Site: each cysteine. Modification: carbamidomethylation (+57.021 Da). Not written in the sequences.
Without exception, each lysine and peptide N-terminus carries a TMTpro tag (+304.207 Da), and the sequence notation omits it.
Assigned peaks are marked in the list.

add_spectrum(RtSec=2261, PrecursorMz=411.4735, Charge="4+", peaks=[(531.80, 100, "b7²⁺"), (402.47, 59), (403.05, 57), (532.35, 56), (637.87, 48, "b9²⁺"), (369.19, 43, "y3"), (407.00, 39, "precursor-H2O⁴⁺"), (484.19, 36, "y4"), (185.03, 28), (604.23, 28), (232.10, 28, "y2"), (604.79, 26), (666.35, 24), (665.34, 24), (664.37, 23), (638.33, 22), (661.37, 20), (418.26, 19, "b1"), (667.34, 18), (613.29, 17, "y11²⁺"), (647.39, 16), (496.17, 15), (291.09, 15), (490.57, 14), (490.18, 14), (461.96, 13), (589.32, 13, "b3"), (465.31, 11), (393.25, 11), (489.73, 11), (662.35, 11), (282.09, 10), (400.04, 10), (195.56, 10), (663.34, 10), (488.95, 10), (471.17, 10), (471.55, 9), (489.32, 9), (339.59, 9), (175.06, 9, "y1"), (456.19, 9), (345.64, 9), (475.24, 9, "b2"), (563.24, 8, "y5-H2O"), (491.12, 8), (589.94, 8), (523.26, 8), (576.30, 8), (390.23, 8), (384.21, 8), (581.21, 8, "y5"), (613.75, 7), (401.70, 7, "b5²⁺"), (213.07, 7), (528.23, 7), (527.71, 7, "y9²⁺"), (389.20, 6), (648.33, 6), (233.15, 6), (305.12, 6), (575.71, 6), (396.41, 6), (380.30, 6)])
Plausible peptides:
1. IGNGRPYPDHGR, almost certain
Calculated mass: 1641.8660 Da
Mass error: -0.7 ppm
Intensity explained: 35%
Order not shown by the fragments: G4-R5, P6-Y7

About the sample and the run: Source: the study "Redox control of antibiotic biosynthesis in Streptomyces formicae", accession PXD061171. Sample organism: Streptomyces formicae. Experimental condition: material: whole-cell biomass; medium: SFM agar; time: 5 days growth. Protease used: trypsin. MS instrument: Orbitrap Eclipse | fragmentation: CID. Fragments were measured at unit resolution, so match them within 0.5 m/z.